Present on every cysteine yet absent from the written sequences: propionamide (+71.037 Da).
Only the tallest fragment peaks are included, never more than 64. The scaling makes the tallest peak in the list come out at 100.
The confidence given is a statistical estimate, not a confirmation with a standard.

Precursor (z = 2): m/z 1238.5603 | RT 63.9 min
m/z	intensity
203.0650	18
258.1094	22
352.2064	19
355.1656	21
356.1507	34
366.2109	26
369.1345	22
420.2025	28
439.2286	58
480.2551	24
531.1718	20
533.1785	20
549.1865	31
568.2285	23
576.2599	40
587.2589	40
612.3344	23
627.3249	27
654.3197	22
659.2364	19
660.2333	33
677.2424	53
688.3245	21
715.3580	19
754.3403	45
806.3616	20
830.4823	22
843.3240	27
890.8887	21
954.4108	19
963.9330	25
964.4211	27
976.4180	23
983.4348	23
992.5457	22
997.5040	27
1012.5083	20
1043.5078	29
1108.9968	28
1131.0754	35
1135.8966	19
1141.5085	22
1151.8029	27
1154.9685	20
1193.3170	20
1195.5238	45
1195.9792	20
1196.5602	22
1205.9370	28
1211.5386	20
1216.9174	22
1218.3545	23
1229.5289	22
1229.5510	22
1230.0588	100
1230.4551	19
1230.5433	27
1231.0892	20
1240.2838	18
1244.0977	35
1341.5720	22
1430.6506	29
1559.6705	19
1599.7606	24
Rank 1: ITQHFSTEEIEDEYVTDYTR (confidence 90%)
Molecular formula: C108H158N26O41
Theoretical neutral mass: 2475.1078 Da
Protein: Protein piccolo (PCLO, Q9Y6V0)
Position in protein: 2132-2151
Organism: Homo sapiens
Observed mass: 2475.106 Da
What each peak is: 439.2286: y3, 480.2551: b4, 627.3249: b5, 1229.5510: parent-H2O^2, 1230.0588: parent-NH3^2, 1430.6506: b12, 1559.6705: b13

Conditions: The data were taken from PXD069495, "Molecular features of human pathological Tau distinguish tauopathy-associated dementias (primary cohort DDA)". This one is from Homo sapiens. Conditions of this sample: material: cerebral cortex; clinical group: chronic traumatic encephalopathy; extract: sarkosyl-insoluble fraction. Proteolysis was carried out with trypsin. Mass spectrometer: timsTOF Pro.